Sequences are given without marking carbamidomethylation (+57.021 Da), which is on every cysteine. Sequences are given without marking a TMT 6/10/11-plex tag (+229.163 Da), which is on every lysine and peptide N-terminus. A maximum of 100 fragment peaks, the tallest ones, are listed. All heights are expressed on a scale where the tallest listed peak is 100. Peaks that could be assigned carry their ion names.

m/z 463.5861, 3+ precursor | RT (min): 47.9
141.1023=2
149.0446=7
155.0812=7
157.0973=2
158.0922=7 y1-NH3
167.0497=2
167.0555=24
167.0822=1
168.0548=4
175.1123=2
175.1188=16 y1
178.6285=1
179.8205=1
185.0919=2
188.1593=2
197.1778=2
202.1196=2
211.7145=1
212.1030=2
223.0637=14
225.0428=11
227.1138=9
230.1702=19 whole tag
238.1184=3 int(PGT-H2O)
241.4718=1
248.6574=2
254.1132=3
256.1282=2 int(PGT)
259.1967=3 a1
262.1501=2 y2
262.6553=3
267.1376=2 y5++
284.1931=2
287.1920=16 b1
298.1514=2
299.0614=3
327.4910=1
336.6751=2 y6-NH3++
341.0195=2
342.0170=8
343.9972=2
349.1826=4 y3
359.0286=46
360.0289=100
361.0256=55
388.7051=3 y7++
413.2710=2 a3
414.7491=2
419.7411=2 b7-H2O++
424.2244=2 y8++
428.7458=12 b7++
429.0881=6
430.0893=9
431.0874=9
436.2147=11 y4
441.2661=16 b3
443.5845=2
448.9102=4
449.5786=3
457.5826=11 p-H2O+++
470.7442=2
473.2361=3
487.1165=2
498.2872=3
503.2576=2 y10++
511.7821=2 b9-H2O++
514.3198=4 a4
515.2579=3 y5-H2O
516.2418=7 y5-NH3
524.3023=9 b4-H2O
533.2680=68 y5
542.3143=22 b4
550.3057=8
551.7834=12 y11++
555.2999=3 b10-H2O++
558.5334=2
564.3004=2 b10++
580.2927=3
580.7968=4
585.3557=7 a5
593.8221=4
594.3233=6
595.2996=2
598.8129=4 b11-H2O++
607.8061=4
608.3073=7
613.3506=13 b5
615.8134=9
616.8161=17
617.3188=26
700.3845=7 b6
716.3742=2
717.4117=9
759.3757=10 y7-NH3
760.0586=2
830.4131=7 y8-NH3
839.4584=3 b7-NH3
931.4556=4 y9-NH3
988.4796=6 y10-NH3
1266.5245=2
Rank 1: GPGTASRPSSSR (confidence 0.99)
Theoretical neutral mass: 1387.7371 Da
Explained intensity: 41%
Bond coverage: 11 of 11
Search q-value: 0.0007
Measured neutral mass: 1387.736 Da
Cleavage: one end was not made by the enzyme
Order not shown by the fragments: none

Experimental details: Species sampled: Homo sapiens. Conditions of this sample: material: lung tissue; clinical group: never-smoker lung adenocarcinoma without EGFR or ALK alteration; extract: tryptic peptides, high-pH reversed-phase fraction, global proteome; fraction: 6. Proteins were proteolysed with trypsin. Acquisition details: instrument Q Exactive, fragmentation HCD.